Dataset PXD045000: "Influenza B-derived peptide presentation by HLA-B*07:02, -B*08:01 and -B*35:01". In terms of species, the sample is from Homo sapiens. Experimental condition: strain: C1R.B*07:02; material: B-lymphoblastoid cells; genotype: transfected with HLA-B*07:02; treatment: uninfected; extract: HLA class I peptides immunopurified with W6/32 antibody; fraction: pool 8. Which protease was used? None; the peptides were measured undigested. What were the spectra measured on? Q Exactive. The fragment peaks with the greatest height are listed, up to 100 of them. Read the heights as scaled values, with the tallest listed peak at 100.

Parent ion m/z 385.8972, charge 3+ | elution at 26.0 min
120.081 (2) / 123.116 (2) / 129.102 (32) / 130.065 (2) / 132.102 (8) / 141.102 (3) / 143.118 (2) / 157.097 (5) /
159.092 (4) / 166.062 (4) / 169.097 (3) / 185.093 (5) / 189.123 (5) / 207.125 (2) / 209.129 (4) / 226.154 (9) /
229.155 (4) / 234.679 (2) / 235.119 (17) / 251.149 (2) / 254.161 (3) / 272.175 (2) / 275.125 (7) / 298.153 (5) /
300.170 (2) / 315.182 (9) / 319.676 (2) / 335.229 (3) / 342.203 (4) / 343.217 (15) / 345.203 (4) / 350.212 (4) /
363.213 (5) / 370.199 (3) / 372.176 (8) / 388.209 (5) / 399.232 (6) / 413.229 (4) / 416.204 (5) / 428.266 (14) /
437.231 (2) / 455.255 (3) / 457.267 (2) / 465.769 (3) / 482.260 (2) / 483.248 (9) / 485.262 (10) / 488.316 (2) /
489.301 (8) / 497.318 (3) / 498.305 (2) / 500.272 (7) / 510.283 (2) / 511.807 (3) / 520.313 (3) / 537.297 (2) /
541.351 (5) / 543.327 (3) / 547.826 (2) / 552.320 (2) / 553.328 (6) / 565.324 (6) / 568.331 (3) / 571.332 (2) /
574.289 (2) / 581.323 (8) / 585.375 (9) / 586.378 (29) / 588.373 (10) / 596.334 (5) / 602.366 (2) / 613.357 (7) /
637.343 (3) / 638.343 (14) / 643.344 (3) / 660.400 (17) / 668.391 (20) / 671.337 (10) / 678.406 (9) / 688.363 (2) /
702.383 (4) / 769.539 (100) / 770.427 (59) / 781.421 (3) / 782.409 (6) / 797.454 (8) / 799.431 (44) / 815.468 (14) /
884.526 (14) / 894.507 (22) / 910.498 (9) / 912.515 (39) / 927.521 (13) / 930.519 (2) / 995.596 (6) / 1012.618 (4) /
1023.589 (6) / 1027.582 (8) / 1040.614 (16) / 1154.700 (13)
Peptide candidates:
1. KPHHIWKIP | 0.99
Mods: none
Monoisotopic mass: 1154.6713 Da
Mass error: -1.3 ppm
Bonds covered: 8 of 8
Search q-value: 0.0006
Organism: Homo sapiens
Measured neutral mass: 1154.670 Da
Order taken from the database: none
Annotation: 159.092 Imm-W, 209.129 b2-NH3, 226.154 b2, 229.155 y2, 345.203 b3-H2O, 363.213 b3, 372.176 int(PHH), 388.209 int(HHI), 428.266 int(IWK), 437.231 int(HIW), 465.769 y7²⁺, 482.260 b4-H2O, 483.248 b4-NH3, 485.262 int(PHHI), 500.272 b4, 511.807 b8-H2O²⁺, 541.351 int(IWKI), 543.327 y4, 565.324 int(HIWK), 574.289 int(HHIW), 596.334 b5-NH3, 613.357 b5, 671.337 int(PHHIW), 781.421 b6-H2O, 782.409 b6-NH3, 799.431 b6, 910.498 b7-NH3, 927.521 b7, 930.519 y7, 1012.618 a8, 1023.589 b8-NH3, 1027.582 y8, 1040.614 b8